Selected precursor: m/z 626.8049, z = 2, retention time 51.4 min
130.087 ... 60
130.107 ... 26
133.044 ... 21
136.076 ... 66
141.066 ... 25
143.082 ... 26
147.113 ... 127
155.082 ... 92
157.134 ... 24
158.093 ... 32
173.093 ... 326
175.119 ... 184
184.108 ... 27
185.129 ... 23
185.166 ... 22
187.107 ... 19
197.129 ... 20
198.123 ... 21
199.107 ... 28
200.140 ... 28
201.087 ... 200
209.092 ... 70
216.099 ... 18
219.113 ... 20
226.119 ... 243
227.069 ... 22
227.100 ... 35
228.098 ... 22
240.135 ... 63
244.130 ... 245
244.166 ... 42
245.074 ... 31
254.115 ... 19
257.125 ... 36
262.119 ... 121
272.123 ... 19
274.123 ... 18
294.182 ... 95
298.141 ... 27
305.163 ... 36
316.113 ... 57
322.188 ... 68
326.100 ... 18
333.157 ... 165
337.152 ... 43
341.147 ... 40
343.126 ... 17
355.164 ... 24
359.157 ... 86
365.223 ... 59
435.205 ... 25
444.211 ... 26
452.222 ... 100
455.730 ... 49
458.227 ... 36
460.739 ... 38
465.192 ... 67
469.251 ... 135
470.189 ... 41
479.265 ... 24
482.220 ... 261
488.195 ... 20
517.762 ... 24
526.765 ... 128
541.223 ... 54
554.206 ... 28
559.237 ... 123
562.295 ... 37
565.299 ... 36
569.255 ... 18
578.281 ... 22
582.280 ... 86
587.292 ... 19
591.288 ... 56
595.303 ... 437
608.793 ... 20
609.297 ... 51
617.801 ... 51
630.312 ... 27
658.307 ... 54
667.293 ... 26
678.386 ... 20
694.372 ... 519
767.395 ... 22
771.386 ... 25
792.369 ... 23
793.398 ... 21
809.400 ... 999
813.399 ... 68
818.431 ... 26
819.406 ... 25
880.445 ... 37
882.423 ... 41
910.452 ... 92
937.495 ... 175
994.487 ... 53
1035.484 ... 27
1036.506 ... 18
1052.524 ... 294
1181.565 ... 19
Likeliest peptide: AEDKDVIC(cam)FR [0.99]
Modifications: carbamidomethylation on C8; Chemical formula: C53H85N15O18S; Precursor neutral mass: 1251.595 Da; Order not shown by the fragments: none
Marked peaks: 175.119 is y1, 322.188 is y2, 482.220 is y3, 595.303 is y4, 694.372 is y5, 809.400 is y6, 937.495 is y7, 469.251 is y7++, 1052.524 is y8, 526.765 is y8++, 1181.565 is y9, 591.288 is y9++, 201.087 is b2, 316.113 is b3, 444.211 is b4, 559.237 is b5, 658.307 is b6, 771.386 is b7, 158.093 is y1-NH3, 305.163 is y2-NH3, 465.192 is y3-NH3, 578.281 is y4-NH3, 792.369 is y6-NH3, 460.739 is y7-NH3++, 517.762 is y8-H2O++, 582.280 is y9-H2O++, 541.223 is b5-H2O, 173.093 is a2, 630.312 is a6, 617.801 is precursor-H2O++, 244.130 is internal DK, 274.123 is internal IC(cam), 359.157 is internal DKD, 458.227 is internal DKDV, 133.044 is imm C(cam)

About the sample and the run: Organism(s): Bombyx mori. Sample conditions: material: whole animal; time: pupa, day 3 post-pupation; stage: pupa. The proteins were cleaved with trypsin. Mass spectrometer Orbitrap Exploris 480, fragmentation HCD.